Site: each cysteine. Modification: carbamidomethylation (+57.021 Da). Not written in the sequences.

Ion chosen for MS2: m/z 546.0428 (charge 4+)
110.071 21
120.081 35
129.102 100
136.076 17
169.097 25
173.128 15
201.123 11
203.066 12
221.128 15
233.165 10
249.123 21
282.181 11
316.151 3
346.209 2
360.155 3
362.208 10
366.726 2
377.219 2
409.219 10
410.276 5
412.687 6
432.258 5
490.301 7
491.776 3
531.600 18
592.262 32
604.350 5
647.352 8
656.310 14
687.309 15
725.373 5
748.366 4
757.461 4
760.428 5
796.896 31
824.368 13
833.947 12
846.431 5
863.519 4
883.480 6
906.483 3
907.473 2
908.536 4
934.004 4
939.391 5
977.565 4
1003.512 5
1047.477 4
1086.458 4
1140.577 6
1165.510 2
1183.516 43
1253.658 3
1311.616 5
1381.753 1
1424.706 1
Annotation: 409.22 y3 +FSR, 687.31 y5 +YD, 824.37 y6 +H, 412.69 y6++, 939.39 y7 +D, 1086.46 y8 +F, 1183.52 y9 +P, 592.26 y9++, 1311.62 y10 +K, 656.31 y10++, 1424.71 y11 +I, 748.37 y12++ +A, 796.90 y13++ +P, 531.60 y13+++, 846.43 y14++ +V, 377.22 b3 +KTF, 490.30 b4 +I, 757.46 b7 +VPA, 1165.51 y9-H2O, 169.10 int PA, 221.13 int TF-CO, 249.12 int TF, 282.18 int PAI, 360.16 int PFD, 362.21 int TFI, 410.28 int PAIK, 110.07 imm(H), 120.08 imm(F), 136.08 imm(Y)
Proposed peptides:
1. KTFIVPAIKPFDHYDFSR [99%]
Mods: none
Share of listed intensity explained: 61%
Order taken from the database: K1-F3, Y14-D15, F16-R18

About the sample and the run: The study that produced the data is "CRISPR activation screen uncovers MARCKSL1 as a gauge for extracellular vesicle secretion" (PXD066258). Taxonomy: Homo sapiens. The study asks how cells balance plasma membrane budding and late endosome fusion in extracellular vesicle release, following up a CRISPRa screen that identified MARCKSL1 as a regulator of CD63 surface display. These runs are gel bands from TurboID proximity biotinylation pull-downs used to find MARCKSL1 interaction partners in human cells. Proteins were subjected to digestion with trypsin. Which fragmentation method? HCD.